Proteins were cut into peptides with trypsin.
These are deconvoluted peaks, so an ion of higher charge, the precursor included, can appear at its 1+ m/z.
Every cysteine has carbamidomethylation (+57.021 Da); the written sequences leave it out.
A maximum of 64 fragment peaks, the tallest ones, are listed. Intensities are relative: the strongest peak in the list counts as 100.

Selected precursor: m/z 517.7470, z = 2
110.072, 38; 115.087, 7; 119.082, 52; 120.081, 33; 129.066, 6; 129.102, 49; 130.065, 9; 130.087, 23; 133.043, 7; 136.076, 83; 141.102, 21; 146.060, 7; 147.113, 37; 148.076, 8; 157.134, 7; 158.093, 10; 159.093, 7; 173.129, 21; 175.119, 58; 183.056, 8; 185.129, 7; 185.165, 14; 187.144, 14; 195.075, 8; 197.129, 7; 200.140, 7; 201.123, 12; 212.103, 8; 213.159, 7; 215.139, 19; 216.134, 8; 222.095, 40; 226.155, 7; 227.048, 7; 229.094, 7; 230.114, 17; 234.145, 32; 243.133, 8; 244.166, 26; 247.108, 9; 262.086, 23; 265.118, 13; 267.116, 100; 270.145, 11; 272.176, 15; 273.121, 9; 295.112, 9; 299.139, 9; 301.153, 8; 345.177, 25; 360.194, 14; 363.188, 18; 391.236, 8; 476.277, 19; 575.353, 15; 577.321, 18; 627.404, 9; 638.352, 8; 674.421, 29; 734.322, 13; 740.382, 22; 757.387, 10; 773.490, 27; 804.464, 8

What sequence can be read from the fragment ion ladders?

The 2+ precursor ion, m/z 517.7470, has neutral mass 1033.479 Da.

Take water plus a proton (19.018) as the start and read the y series from the C-terminus:
y1 147.113: +128.095 = K
y2 234.145: +87.032 = S
y3 363.188: +129.043 = E
y4 476.277: +113.089 = L/I
y5 577.321: +101.044 = T
y6 740.382: +163.061 = Y
How far from the last y ion to MH+? 294.10 = possibly F + M(+15.99), or M + Y (order not shown)

What the steps support is [294.10]YTLESK; they leave the rest open. L = Leu or Ile.

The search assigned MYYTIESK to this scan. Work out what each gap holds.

The gap of 294.10 is MY, calculated 294.104.
Total: 1033.479 Da calculated, 1033.479 Da from the precursor.

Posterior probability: 0.99
Marked peaks:
  129.102 y1-H2O
  130.087 y1-NH3
  136.076 immonium Y
  147.113 y1
  216.134 y2-H2O
  234.145 y2
  267.116 a2
  295.112 b2
  345.177 y3-H2O
  363.188 y3
  476.277 y4
  577.321 y5
  740.382 y6